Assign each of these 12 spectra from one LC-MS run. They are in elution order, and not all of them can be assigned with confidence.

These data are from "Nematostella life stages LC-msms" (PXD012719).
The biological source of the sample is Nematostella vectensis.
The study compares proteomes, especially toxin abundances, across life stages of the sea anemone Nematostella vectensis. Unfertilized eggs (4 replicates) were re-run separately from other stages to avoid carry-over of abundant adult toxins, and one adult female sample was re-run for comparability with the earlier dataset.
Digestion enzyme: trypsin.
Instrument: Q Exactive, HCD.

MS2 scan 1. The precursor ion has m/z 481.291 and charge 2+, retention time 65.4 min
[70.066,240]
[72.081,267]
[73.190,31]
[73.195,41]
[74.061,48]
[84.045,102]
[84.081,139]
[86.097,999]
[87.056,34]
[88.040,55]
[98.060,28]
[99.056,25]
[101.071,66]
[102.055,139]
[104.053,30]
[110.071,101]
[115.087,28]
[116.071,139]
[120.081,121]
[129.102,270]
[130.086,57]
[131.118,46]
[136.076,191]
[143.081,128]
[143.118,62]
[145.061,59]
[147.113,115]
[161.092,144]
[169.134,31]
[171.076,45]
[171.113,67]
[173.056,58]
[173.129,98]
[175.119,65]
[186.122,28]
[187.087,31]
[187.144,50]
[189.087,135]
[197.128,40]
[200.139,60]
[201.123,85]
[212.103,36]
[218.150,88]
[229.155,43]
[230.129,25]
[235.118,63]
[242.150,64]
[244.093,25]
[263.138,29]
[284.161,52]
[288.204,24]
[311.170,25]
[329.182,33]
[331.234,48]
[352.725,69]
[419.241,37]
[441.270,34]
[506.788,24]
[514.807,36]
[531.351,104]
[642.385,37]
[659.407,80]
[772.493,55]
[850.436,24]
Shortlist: {"STLQSIIAK selected as M+1": "99%"}
Calculated mass: 959.5651 Da | Bond coverage: 6 of 8 | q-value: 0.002 | Observed mass: 960.567 Da (M+1 peak)
Fragment ions:
74.061  imm(T)
84.045  imm(Q-NH3)
84.081  imm(K-NH3)
86.097  imm(L/I)
101.071  imm(Q)
129.102  y1-H2O
130.086  y1-NH3
147.113  y1
161.092  a2
171.076  b2-H2O
189.087  b2
200.139  y2-H2O
201.123  y2-NH3
218.150  y2
284.161  b3-H2O
311.170  int LQS-H2O
329.182  int LQS
331.234  y3
531.351  y5
642.385  y6-NH3
659.407  y6
772.493  y7

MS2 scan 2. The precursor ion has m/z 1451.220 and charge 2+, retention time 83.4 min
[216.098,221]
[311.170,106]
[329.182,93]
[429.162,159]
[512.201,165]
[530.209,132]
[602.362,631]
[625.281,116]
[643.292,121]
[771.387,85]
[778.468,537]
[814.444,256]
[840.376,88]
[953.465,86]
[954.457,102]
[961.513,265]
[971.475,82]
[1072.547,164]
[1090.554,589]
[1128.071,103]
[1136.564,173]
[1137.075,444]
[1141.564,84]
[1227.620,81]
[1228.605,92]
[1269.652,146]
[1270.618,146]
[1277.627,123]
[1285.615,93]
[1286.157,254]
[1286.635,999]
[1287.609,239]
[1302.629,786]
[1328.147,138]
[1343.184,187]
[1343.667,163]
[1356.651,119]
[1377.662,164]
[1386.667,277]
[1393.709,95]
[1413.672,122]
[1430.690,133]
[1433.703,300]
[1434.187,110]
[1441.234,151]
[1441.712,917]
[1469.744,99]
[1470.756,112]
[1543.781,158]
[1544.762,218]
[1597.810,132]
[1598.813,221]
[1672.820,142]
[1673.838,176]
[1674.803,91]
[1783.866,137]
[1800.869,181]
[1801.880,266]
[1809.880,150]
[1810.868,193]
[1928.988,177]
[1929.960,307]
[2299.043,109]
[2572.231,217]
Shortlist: {"NTLPSDETIKQ(deam)ELQPDEFPDRAEVK selected as M+1": "85%"}
Calculated mass: 2899.4087 Da | Bond coverage: 17 of 24 | Observed mass: 2900.425 Da (M+1 peak)
Fragment ions:
216.098  b2
311.170  b3-H2O
329.182  b3
429.162  int PSDE
530.209  int PSDET
602.362  y5
643.292  int PSDETI
814.444  y7
840.376  b8-H2O
953.465  b9-H2O
954.457  b9-NH3
961.513  y8
971.475  b9
1072.547  y18 2+
1090.554  y9
1128.071  y19-H2O 2+
1137.075  y19 2+
1228.605  b11
1277.627  y22-H2O 2+
1285.615  y11-NH3
1286.635  y22 2+
1302.629  y11
1328.147  b23 2+
1343.184  y23 2+
1377.662  b24 2+
1393.709  y24 2+
1413.672  y12-NH3
1430.690  y12
1441.712  precursor-H2O 2+
1470.756  b13
1543.781  y13
1598.813  b14
1672.820  y14
1783.866  y15-H2O
1801.880  y15
1810.868  b16
1929.960  y16
2299.043  b20
2572.231  y22

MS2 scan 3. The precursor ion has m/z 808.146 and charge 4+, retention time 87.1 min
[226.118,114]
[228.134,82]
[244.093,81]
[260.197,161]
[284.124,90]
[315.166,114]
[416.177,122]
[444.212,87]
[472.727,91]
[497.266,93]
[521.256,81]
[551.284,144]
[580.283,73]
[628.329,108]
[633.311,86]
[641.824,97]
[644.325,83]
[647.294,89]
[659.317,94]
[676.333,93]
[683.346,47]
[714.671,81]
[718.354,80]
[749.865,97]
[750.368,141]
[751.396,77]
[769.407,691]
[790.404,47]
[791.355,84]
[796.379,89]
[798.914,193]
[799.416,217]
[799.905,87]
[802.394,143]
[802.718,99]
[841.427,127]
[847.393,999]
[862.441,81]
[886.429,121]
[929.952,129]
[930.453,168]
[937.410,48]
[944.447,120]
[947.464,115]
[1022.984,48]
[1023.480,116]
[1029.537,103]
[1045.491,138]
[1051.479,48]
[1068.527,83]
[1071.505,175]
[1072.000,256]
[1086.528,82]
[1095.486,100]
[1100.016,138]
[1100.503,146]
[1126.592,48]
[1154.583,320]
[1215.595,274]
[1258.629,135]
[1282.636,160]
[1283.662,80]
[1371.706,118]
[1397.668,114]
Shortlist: {"KLEQEVNSTGPGESFFIQC(cam)DVTKEEDLK selected as M+2": "90%"}
Calculated mass: 3226.5340 Da | Bond coverage: 11 of 27 | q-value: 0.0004 | Observed mass: 3228.555 Da (M+2 peak)
Fragment ions:
260.197  y2
284.124  int PGE
628.329  b5
633.311  y5
676.333  b13-H2O 2+
714.671  y18 3+
796.379  y21 3+
802.394  b15 2+
841.427  b7
862.441  y7
886.429  y14 2+
929.952  y15 2+
930.453  y15 2+ isotope
1022.984  y17 2+
1023.480  y17 2+ isotope
1029.537  b9
1068.527  b10-H2O
1071.505  y18 2+
1072.000  y18 2+ isotope
1086.528  b10
1100.016  y19 2+

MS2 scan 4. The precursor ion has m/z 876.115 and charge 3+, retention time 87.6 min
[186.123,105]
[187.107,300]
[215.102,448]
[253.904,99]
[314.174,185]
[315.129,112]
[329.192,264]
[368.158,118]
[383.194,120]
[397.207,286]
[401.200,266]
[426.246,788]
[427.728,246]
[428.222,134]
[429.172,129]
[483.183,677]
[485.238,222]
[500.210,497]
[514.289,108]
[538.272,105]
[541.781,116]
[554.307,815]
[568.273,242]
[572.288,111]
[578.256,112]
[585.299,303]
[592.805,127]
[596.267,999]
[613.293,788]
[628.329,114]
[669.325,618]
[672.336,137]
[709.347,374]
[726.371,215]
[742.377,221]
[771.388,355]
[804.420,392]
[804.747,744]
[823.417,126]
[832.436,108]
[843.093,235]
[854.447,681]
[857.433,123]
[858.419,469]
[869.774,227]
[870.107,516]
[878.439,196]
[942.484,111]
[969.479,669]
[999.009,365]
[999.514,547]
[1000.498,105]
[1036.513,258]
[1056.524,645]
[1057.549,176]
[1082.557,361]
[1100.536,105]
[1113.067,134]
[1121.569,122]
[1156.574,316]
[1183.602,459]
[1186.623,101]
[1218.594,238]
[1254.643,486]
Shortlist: {"VDVSLDGGKNWSIATLDGKDQPPGR selected as M+1": "99%"}
Calculated mass: 2624.3194 Da | Bond coverage: 14 of 24 | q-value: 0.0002 | Observed mass: 2625.323 Da (M+1 peak)
Fragment ions:
186.123  int GK
187.107  a2
215.102  b2
314.174  b3
329.192  y3
383.194  b4-H2O
401.200  b4
426.246  y4
427.728  y8 2+
485.238  y9 2+
514.289  b5
541.781  y10 2+
554.307  y5
669.325  y6
771.388  y22 3+
854.447  y8
869.774  precursor-H2O 3+
870.107  precursor-NH3 3+
969.479  y9
999.009  y19 2+
999.514  y19 2+ isotope
1036.513  b20 2+
1056.524  y20 2+
1082.557  y10
1100.536  b21 2+
1113.067  y21 2+
1156.574  y22 2+
1183.602  y11
1254.643  y12

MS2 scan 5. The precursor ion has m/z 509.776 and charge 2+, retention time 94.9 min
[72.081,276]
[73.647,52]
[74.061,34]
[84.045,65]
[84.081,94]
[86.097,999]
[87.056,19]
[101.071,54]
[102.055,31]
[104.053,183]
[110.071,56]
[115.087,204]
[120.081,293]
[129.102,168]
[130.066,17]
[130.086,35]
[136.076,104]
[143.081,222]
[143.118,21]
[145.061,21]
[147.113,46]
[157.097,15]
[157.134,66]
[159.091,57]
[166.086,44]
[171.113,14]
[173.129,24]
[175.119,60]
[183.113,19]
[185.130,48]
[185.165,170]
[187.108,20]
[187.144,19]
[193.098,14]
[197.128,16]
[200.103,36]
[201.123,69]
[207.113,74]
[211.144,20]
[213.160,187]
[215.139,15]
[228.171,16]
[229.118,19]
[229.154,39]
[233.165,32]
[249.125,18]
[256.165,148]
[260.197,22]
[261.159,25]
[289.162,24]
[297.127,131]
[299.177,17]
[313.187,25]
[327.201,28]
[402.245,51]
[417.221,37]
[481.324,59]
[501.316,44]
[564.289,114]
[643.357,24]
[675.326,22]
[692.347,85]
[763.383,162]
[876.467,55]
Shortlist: {"(carb)-VIAQFQNR": "85%"}
Calculated mass: 1017.5356 Da | Bond coverage: 7 of 7 | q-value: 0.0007 | Observed mass: 1017.537 Da
Fragment ions:
72.081  imm(V)
84.045  imm(Q-NH3)
86.097  imm(L/I)
87.056  imm(N)
101.071  imm(Q)
115.087  a1
120.081  imm(F)
143.081  b1
157.134  int IA-CO
175.119  y1
185.130  int IA
200.103  int AQ
228.171  a2
256.165  b2
289.162  y2
313.187  int IAQ
327.201  b3
417.221  y3
564.289  y4
675.326  y5-NH3
692.347  y5
763.383  y6
876.467  y7

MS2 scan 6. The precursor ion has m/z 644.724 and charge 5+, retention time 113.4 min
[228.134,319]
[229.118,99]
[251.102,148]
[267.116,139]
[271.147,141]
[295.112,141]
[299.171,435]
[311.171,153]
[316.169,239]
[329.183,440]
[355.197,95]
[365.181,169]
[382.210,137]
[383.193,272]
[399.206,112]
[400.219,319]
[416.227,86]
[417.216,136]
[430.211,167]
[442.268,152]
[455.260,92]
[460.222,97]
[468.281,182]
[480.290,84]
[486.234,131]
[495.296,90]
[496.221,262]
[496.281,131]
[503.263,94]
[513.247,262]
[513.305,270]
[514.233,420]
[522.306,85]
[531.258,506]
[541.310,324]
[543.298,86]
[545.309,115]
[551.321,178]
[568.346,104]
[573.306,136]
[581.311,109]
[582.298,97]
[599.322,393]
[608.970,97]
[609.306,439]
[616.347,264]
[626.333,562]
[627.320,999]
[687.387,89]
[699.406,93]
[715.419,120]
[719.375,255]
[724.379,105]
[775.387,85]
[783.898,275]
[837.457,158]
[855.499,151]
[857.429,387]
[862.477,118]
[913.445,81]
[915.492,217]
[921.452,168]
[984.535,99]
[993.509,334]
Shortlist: {"NSFKPILDYANNQFESYLKDESGLNRR selected as M+1": "85%"}
Calculated mass: 3217.5792 Da | Bond coverage: 7 of 26 | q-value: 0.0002 | Observed mass: 3218.584 Da (M+1 peak)
Fragment ions:
416.227  y7 2+
460.222  b4-NH3
687.387  b6
719.375  y12 2+
775.387  y13-NH3 2+
783.898  y13 2+
857.429  y14 2+
915.492  b8
921.452  y15 2+

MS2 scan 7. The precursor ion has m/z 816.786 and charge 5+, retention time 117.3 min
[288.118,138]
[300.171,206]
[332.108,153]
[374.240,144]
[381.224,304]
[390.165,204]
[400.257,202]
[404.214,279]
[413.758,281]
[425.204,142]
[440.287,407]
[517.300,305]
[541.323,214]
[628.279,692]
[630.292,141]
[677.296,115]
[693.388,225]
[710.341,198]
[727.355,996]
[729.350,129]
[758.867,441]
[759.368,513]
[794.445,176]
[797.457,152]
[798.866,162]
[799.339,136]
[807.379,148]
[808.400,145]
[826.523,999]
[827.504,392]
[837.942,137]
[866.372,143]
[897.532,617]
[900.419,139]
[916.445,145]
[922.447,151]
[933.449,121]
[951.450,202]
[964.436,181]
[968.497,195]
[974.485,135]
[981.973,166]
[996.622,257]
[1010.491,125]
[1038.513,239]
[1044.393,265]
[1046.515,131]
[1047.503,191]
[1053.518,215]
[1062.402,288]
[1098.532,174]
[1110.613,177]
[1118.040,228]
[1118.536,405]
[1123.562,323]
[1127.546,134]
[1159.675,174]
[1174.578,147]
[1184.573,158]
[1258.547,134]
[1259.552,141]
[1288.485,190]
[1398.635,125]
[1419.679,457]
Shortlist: {"TDDC(cam)MNVSGHLLSTAQIESALVEHDAVSEAAVVSC(cam)PHK selected as M+2": "45%", "TDDC(cam)MN(deam)VSGHLLSTAQIESALVEHDAVSEAAVVSC(cam)PHK selected as M+1": "35%", "TDDC(cam)MNVSGHLLSTAQ(deam)IESALVEHDAVSEAAVVSC(cam)PHK selected as M+1": "10%"}
Observed mass: 4078.894 Da (M+2 peak)
Fragment ions, assuming the first:
288.118  int ESA
332.108  b3
381.224  y3
727.355  y6
968.497  y9
974.485  y18 2+
1053.518  y20 2+
1118.040  y21 2+
1118.536  y21 2+ isotope
1174.578  y22 2+
1184.573  y11

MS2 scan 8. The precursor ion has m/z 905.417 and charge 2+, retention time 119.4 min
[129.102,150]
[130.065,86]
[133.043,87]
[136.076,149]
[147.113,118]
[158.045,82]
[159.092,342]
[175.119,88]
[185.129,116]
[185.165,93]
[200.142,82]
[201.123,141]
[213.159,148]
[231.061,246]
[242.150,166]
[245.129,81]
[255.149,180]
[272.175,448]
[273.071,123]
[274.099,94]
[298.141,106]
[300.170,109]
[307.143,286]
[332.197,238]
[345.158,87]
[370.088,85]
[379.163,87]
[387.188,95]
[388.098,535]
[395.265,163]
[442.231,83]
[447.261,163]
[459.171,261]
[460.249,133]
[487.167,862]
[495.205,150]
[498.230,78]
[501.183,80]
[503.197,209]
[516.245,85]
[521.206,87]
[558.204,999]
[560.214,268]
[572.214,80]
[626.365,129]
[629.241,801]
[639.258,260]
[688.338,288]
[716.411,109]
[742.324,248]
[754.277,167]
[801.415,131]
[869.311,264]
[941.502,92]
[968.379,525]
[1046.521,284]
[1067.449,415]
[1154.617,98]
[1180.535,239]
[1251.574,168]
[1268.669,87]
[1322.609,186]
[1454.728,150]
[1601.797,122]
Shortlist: {"C(pyrocam)YITGWGSTIGTGNSPR": "35%"}
Observed mass: 1808.819 Da
Fragment ions:
136.076  imm(Y)
159.092  imm(W)
175.119  y1
255.149  y2-NH3
272.175  y2
503.197  b4-H2O
521.206  b4
560.214  b5-H2O
688.338  y7
801.415  y8
1046.521  y11

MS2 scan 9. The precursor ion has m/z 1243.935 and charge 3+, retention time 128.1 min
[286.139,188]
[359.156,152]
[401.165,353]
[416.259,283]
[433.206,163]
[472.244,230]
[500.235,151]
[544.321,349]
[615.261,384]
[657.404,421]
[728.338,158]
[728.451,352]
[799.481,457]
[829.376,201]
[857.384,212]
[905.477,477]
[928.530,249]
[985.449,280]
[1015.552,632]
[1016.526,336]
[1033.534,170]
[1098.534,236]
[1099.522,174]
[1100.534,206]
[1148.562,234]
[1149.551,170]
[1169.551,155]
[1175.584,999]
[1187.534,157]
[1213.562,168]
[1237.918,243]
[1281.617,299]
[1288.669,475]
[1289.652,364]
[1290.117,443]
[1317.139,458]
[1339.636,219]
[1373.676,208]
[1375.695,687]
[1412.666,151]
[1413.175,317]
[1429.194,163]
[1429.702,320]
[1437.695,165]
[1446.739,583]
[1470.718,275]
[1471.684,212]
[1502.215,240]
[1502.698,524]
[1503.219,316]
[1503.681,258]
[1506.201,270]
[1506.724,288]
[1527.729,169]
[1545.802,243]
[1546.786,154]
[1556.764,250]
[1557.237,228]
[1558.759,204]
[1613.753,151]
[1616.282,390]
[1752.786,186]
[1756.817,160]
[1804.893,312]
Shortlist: {"FGLDANTADFVGHAMALEIN(deam)DSYKDQPFGQTVEK": "80%", "FGLDANTADFVGHAMALEINDSYKDQ(deam)PFGQTVEK": "5%"}
Observed mass: 3728.783 Da
Fragment ions, assuming the first:
433.206  b4
905.477  y8
1033.534  y9
1148.562  y10
1237.918  precursor-H2O 3+
1281.617  y23-NH3 2+
1290.117  y23 2+
1339.636  y24 2+
1413.175  y25 2+
1470.718  y26 2+
1506.201  y27 2+
1613.753  y29 2+
1756.817  y15

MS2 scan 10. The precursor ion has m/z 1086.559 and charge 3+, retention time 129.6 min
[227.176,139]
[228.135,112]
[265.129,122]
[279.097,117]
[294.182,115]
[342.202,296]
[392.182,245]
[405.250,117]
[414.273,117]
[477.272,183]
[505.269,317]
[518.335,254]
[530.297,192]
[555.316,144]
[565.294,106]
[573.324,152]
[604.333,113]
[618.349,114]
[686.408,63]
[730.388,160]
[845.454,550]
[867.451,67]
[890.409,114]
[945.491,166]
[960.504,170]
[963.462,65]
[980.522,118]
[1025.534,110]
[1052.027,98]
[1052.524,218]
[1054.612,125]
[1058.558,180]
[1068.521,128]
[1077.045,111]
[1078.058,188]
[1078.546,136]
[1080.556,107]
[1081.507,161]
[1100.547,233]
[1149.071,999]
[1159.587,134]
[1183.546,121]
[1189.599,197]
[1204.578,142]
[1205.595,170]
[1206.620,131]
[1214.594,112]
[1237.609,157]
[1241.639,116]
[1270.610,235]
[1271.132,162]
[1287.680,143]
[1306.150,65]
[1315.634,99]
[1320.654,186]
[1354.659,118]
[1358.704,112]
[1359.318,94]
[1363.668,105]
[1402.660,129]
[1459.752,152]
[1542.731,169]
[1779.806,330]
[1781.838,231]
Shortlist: {"LAIFSDKFQTGLDLEFN(deam)KMNVPESFLPR": "30%", "LAIFSDKFQ(deam)TGLDLEFNKMNVPESFLPR": "20%"}
Observed mass: 3256.655 Da
Fragment ions, assuming the first:
342.202  int LDL
730.388  y6-H2O
845.454  y7
1058.558  y9
1080.556  precursor-H2O 3+
1100.547  b19 2+
1149.071  b20-NH3 2+
1159.587  y20-H2O 2+
1189.599  y10
1306.150  y22 2+
1354.659  b24-H2O 2+
1363.668  b24 2+

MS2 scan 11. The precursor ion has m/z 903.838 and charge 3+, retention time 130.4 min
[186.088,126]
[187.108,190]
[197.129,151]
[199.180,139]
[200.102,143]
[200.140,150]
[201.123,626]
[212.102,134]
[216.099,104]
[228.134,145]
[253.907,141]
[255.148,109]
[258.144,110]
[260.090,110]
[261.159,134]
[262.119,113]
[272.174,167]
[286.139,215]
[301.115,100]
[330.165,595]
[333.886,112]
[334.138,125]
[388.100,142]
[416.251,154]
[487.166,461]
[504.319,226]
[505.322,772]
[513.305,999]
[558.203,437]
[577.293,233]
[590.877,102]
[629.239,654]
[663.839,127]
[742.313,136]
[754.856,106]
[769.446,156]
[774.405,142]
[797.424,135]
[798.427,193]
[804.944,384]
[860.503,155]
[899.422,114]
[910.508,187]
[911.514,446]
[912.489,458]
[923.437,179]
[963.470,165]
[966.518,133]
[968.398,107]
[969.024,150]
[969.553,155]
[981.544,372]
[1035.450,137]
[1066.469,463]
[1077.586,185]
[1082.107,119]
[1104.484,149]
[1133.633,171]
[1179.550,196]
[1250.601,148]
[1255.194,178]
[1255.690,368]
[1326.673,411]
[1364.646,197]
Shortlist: {"TVELLGNELEVTKVDLTDILPPATK selected as M+1": "55%"}
Observed mass: 2708.492 Da (M+1 peak)
Fragment ions:
201.123  b2
330.165  b3
416.251  y4
513.305  y5
1133.633  y21 2+

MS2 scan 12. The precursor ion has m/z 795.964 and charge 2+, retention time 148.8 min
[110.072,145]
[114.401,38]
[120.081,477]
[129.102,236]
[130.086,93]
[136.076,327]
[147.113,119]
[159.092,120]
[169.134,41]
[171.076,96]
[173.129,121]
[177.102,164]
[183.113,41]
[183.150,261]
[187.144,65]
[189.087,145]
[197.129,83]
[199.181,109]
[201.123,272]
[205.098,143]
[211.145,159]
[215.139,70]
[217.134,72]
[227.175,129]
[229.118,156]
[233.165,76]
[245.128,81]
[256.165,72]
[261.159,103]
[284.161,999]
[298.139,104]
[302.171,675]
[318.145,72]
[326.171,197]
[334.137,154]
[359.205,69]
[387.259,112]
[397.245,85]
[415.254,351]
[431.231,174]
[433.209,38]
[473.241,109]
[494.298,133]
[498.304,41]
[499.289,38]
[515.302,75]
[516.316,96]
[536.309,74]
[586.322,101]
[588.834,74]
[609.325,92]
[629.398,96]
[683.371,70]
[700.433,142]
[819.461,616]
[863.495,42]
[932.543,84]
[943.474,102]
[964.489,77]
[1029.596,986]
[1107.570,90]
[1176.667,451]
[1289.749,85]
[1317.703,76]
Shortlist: {"STIIFPLPIDFLSK": "99%"}
Calculated mass: 1589.9069 Da | Bond coverage: 9 of 13 | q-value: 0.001 | Observed mass: 1589.913 Da
Fragment ions:
120.081  imm(F)
129.102  y1-H2O
130.086  y1-NH3
147.113  y1
171.076  b2-H2O
173.129  int LS-CO
183.113  int LS-H2O
183.150  int PL-CO
187.144  int TI-CO
189.087  b2
197.129  int TI-H2O
199.181  int II-CO
201.123  int LS
211.145  int PL
215.139  int TI
217.134  int FP-CO
227.175  int II
229.118  int ID
233.165  int IF-CO
245.128  int FP
261.159  int IF
284.161  b3-H2O
302.171  b3
326.171  int PID
387.259  a4
397.245  b4-H2O
415.254  b4
473.241  int PIDF
494.298  y4
515.302  y9 2+
536.309  int PLPID
586.322  int PIDFL
588.834  y10 2+
609.325  y5
683.371  int PLPIDF
819.461  y7
932.543  y8
1029.596  y9
1176.667  y10
1289.749  y11